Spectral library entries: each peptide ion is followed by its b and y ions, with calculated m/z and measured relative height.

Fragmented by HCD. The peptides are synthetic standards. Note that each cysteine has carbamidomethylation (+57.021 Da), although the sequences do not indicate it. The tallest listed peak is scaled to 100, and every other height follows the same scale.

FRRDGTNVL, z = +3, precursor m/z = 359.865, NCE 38
132.102(100) <y1>|230.643(9) <b3^2>|288.156(74) <b4^2>|304.177(9) <b2>|316.667(25) <b5^2>|367.191(17) <b6^2>|424.212(100) <b7^2>|847.417(8) <b7>

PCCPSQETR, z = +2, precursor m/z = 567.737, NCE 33
258.091(50) <b2>|418.121(23) <b3>|519.211(23) <y8^2>|717.353(100) <y6>|877.383(79) <y7>|1037.414(35) <y8>

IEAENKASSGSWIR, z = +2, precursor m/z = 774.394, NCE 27
175.119(12) <y1>|243.134(25) <b2>|288.203(5) <y2>|314.171(15) <b3>|443.214(13) <b4>|474.282(4) <y3>|496.270(5) <y9^2>|553.291(21) <y10^2>|557.257(7) <b5>|561.314(3) <y4>|
617.812(13) <y11^2>|618.336(15) <y5>|653.331(100) <y12^2>|685.352(11) <b6>|705.368(18) <y6>|717.852(28) <y13^2>|756.389(26) <b7>|792.400(65) <y7>|843.421(5) <b8>|863.437(94) <y8>|
930.453(2) <b9>|991.532(22) <y9>|1105.575(28) <y10>|1234.617(8) <y11>|1260.585(2) <b12>|1305.655(14) <y12>|1373.670(5) <b13>